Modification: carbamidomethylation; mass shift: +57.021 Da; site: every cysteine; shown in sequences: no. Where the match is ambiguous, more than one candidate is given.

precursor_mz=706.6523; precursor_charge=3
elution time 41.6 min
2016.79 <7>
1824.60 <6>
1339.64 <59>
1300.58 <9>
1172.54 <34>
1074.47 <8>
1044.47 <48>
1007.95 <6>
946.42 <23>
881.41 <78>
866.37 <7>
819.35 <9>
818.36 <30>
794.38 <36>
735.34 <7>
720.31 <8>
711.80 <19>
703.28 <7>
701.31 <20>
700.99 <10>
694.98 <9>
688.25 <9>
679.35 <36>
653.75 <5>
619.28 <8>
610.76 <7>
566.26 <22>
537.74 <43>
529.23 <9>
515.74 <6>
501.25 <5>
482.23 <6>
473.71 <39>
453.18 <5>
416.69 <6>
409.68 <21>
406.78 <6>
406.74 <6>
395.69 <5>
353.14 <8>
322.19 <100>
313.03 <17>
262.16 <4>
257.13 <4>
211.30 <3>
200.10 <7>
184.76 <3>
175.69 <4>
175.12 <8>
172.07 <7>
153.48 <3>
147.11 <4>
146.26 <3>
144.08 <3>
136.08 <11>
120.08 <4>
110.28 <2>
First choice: NGGSHDHIQQYSDIEDFR
Certainty: 0.99
Not ruled out: none
Modified residues: none | Monoisotopic mass: 2116.9199 Da | Precursor error: +7.2 ppm | Explained intensity: 74% | Stretches of unproven order: N1-G2, G3-H5, D6-H7, E15-D16
Fragment assignments:
m/z 175.12: y1
m/z 322.19: y2
m/z 566.26: y4
m/z 679.35: y5
m/z 794.38: y6
m/z 881.41: y7
m/z 1044.47: y8
m/z 1172.54: y9
m/z 1300.58: y10
m/z 172.07: b2
m/z 453.18: b5
m/z 353.14: b7^2+
m/z 818.36: b8
m/z 409.68: b8^2+
m/z 946.42: b9
m/z 473.71: b9^2+
m/z 1074.47: b10
m/z 537.74: b10^2+
m/z 619.28: b11^2+
m/z 720.31: b13^2+
m/z 688.25: b7-NH3
m/z 529.23: b10-NH3^2+
m/z 610.76: b11-NH3^2+
m/z 711.80: b13-NH3^2+
m/z 144.08: a2
m/z 700.99: parent-NH3^3+
m/z 257.13: internal QQ
m/z 120.08: imm(F)
m/z 136.08: imm(Y)

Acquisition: Source organism: Homo sapiens. Ion dissociation was performed by HCD.